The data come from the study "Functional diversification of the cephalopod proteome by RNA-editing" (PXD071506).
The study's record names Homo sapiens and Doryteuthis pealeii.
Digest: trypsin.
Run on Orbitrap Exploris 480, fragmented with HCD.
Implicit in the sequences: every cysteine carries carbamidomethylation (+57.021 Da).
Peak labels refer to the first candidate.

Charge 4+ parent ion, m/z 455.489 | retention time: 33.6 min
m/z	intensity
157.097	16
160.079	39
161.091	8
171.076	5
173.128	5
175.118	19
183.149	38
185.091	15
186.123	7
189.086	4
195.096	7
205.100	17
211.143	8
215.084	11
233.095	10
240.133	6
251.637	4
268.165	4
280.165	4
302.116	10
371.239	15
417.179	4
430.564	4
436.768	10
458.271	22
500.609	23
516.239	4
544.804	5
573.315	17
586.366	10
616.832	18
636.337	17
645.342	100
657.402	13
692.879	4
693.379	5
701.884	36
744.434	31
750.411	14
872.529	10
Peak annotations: 157.10 = internal-SP-CO; 161.09 = internal-TS-CO; 171.08 = internal-TS-H2O; 175.12 = y1; 183.15 = internal-PI-CO; 185.09 = internal-SP; 186.12 = y3++; 189.09 = internal-TS; 205.10 = a2; 211.14 = internal-PI; 215.08 = b2-H2O; 233.10 = b2; 268.17 = internal-PIG; 302.12 = b3-H2O; 371.24 = y3; 417.18 = b4; 430.56 = y13+++; 436.77 = y8++; 458.27 = y4; 500.61 = y15+++; 544.80 = y10++; 573.32 = y11++; 586.37 = y5; 616.83 = y12++; 636.34 = y13-H2O++; 645.34 = y13++; 657.40 = y6; 692.88 = y14-H2O++; 693.38 = y14-H2O++ isotope; 701.88 = y14++; 744.43 = y7; 750.41 = y15++; 872.53 = y8
Candidates:
* MTSPIGSGSEKSAKSPVR, probability 99%
Modified residues: none
Formula: C75H131N23O27S
Explained intensity: 89%
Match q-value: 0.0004
Residues the ladder does not order: M1-T2, S9-E10, P16-V17